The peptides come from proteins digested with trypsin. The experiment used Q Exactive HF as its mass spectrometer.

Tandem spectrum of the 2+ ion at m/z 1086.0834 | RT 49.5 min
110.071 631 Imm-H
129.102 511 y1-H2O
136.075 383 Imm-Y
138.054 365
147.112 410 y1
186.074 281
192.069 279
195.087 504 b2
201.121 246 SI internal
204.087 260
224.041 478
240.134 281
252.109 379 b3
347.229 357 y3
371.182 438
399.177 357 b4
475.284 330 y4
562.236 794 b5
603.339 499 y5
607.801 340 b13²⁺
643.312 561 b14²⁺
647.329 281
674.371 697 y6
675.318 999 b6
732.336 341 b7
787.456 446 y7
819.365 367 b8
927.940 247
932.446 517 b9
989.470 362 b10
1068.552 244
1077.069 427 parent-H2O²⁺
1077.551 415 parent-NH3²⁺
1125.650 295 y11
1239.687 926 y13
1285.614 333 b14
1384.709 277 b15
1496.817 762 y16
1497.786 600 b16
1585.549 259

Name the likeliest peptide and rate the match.
1. HGGFYLGSIGGPAAVLAQQSIK [99%]

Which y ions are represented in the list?
y1, y3, y4, y5, y6, y7, y11, y13 and y16.

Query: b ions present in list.
b2, b3, b4, b5, b6, b7, b8, b9, b10, b13, b14, b15 and b16.

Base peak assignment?
Ion b6 is the peak at m/z 675.318: the first 6 residues (HGGFYL), charge 1+.

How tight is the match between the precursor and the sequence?
Theoretical m/z 1086.0840; mass error -0.6 ppm.